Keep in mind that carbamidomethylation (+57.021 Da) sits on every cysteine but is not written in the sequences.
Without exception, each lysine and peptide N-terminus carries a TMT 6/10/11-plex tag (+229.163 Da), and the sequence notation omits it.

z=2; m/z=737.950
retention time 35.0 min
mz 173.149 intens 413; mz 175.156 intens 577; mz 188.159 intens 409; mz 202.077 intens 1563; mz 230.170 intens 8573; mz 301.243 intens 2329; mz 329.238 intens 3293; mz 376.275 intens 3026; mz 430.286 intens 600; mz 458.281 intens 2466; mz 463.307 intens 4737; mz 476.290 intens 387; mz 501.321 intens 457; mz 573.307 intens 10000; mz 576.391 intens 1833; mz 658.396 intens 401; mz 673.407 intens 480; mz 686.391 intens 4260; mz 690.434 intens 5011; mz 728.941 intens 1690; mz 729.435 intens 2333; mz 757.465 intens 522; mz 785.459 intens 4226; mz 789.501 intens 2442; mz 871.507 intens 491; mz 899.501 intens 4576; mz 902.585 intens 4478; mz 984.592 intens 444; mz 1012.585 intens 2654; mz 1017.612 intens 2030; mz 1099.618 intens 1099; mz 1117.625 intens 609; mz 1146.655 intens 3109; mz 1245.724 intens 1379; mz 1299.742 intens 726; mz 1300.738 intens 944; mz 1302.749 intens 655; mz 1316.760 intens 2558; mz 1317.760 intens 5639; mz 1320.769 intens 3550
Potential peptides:
#1 VEDLVNISK | very high, 99%
Modifications: only the fixed ones; Formula: C60[13C]8H117N13[15N]2O20; Intensity explained: 80%; Cleavages seen: 8 of 8; Protein match: Glutamine--fructose-6-phosphate aminotransferase [isomerizing] (glmS, A0A411DPV4); Observed mass: 1473.885 Da; Stretches of unproven order: none
Marked peaks: tag ion 230.170, a1 301.243, b1 329.238, y1 376.275, a2 430.286, b2 458.281, y2 463.307, b3 573.307, y3 576.391, a4 658.396, y4-NH3 673.407, b4 686.391, y4 690.434, precursor-H2O 2+ 728.941, precursor-NH3 2+ 729.435, a5 757.465, b5 785.459, y5 789.501, a6 871.507, b6 899.501, y6 902.585, a7 984.592, b7 1012.585, y7 1017.612, b8 1099.618, y8 1146.655

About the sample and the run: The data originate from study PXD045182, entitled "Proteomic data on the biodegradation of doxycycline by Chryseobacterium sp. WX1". Sample from Chryseobacterium sp. P567. Conditions of this sample: strain: WX1; material: cells; time: 24 h; medium: doxycycline degradation medium. Cleaved with trypsin. How were the spectra acquired? On Orbitrap Exploris 480, using HCD.